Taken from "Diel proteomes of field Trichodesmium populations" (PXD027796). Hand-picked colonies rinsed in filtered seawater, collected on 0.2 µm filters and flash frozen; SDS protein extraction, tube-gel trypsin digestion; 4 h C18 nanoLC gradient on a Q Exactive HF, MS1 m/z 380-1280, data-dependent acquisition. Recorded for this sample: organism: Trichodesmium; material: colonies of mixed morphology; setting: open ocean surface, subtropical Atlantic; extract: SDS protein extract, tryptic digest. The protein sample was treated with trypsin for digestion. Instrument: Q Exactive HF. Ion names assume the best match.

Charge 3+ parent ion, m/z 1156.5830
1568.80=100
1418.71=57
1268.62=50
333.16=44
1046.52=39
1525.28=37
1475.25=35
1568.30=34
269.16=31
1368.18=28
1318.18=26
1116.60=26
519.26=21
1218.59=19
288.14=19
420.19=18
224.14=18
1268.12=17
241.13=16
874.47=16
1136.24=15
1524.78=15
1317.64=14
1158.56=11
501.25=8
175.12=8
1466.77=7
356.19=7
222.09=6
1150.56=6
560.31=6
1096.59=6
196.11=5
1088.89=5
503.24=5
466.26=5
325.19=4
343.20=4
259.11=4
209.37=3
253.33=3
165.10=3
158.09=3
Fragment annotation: [(175.12, "y1 +R"), (560.31, "y5"), (874.47, "y8 +SVQ"), (1116.60, "y10 +LE"), (1418.71, "y28^2+"), (1475.25, "y29^2+ +L"), (1524.78, "y30^2+ +V"), (1568.30, "y31^2+ +S"), (333.16, "b2 +(+57.02)-M(+15.99)K"), (420.19, "b3 +S"), (519.26, "b4 +V"), (158.09, "y1-17"), (269.16, "b2-64"), (356.19, "b3-64"), (501.25, "b4-18"), (1150.56, "parent-18^3+"), (1525.28, "y30^2+ M+1"), (1568.80, "y31^2+ M+1")]
Matches: {"(+57.02)-M(+15.99)KSVLSTTVASADLAGRFPSGSDLESVQGSLQR": "very low, 30%", "M(+15.99)K(+57.02)SVLSTTVASADLAGRFPSGSDLESVQGSLQR": "very low, 10%"}
The site of the modification is ambiguous.
Neutral mass: 3466.727 Da